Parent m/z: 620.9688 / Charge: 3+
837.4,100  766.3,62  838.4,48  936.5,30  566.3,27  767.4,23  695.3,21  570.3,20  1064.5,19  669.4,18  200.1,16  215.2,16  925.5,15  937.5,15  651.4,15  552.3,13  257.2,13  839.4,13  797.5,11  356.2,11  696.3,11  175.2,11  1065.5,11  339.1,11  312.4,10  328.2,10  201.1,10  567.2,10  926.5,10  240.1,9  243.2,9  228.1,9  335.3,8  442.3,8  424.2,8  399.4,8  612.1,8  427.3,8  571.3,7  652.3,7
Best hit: ELAQQVQQVAAEYC(nem)R, almost certain
Molecular formula: C79H125N23O27S; Theoretical neutral mass: 1859.8836 Da; Backbone bonds with an ion: 11 of 14; Precursor neutral mass: 1859.885 Da; Order not fixed by the main ion series: E1-L2, A3-Q4, Y13-C14
Explained peaks:
837.4,100[y6]  766.3,62[y5]  838.4,48[y6 13C]  936.5,30[y7]  566.3,27[y3]  767.4,23[y5 13C]  695.3,21[y4]  570.3,20[b5]  1064.5,19[y8]  669.4,18[b6]  200.1,16[none]  215.2,16[a2]  925.5,15[b8]  937.5,15[y7 13C]  651.4,15[b6-18]  552.3,13[b5-18]  257.2,13[none]  839.4,13[none]  797.5,11[b7]  356.2,11[none]  696.3,11[y4 13C]  175.2,11[y1]  1065.5,11[y8 13C]  339.1,11[none]  312.4,10[none]  328.2,10[none]  201.1,10[none]  567.2,10[y3 13C]  926.5,10[b8 13C]  240.1,9[none]  243.2,9[b2]  228.1,9[none]  335.3,8[b6(2+)]  442.3,8[b4]  424.2,8[b4-18]  399.4,8[b7(2+)]  612.1,8[none]  427.3,8[none]  571.3,7[b5 13C]  652.3,7[none]

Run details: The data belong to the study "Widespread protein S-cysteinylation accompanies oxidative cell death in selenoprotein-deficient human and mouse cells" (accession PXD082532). The study's record names Homo sapiens and Mus musculus. In situ TCA precipitation, lysis with NEM thiol blocking, acetone re-precipitation, in-gel trypsin digestion; C18 nanoLC 130-min gradient, Orbitrap Fusion Lumos with FAIMS (-40/-55/-70 V), DDA with HCD and ion-trap MS2. The sample: extract: in-gel tryptic digest. Digest: trypsin. Measured on Orbitrap Fusion Lumos (HCD). MS2 resolution: low (0.5 m/z tolerance).